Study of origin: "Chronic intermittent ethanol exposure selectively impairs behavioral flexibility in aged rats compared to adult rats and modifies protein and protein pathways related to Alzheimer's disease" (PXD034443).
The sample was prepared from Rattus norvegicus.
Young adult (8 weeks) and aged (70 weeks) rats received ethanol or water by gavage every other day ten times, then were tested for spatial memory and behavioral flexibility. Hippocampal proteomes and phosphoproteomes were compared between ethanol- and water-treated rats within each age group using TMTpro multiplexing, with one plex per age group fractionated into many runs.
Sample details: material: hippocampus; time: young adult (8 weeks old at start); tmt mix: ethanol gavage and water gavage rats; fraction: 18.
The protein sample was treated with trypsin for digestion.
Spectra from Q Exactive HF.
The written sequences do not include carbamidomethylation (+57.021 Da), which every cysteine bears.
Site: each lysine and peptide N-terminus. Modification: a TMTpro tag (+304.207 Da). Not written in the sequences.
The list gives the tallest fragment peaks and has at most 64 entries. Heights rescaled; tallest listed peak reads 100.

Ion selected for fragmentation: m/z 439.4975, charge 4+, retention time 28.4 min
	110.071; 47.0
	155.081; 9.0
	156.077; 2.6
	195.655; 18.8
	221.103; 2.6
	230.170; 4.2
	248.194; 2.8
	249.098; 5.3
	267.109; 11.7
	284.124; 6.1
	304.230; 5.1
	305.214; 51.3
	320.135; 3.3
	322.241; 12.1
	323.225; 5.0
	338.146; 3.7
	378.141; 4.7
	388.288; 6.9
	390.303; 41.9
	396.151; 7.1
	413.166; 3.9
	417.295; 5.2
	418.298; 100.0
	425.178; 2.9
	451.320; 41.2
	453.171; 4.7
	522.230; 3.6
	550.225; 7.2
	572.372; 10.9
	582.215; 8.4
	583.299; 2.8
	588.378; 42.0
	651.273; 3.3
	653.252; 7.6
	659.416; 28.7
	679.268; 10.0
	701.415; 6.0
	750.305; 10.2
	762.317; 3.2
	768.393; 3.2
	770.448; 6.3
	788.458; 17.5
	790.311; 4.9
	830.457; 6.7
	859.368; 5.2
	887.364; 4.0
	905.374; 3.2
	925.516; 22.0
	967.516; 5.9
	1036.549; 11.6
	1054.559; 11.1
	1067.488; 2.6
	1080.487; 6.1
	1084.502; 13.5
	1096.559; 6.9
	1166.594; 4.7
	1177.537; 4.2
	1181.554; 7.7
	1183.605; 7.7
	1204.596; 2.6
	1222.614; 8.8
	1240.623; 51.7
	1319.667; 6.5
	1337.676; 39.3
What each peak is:
418.298: b1
1240.623: y8
305.214: tag ion
110.071: imm(H)
588.378: y2
390.303: a1
451.320: y1
1337.676: y9
659.416: y3
925.516: y5
788.458: y4
267.109: internal EH
1036.549: y6-H2O
1054.559: y6
572.372: b3
679.268: internal PGEEHE
155.081: internal PG
1222.614: y8-H2O
1183.605: y7
550.225: internal PGEEH
396.151: internal EEH
1096.559: b7
830.457: b5
1319.667: y9-H2O
770.448: y4-H2O
284.124: internal PGE
701.415: b4
967.516: b6
249.098: internal EH-H2O
378.141: internal EEH-H2O
453.171: internal GEEH
413.166: internal PGEE
338.146: internal HEA
320.135: internal HEA-H2O
583.299: y7-H2O++
Putative peptide: IPGEEHEAHK
Probability: 99%
Not ruled out: none found
Modified residues: only the fixed ones | Calculated mass: 1753.9608 Da | Precursor mass error: +0.0 ppm | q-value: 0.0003 | Protein: Transcriptional regulator ATRX (Atrx, A0A8I6GFB1) | Protein positions: 473-482 | Organism: Rattus norvegicus | Neutral mass: 1753.961 Da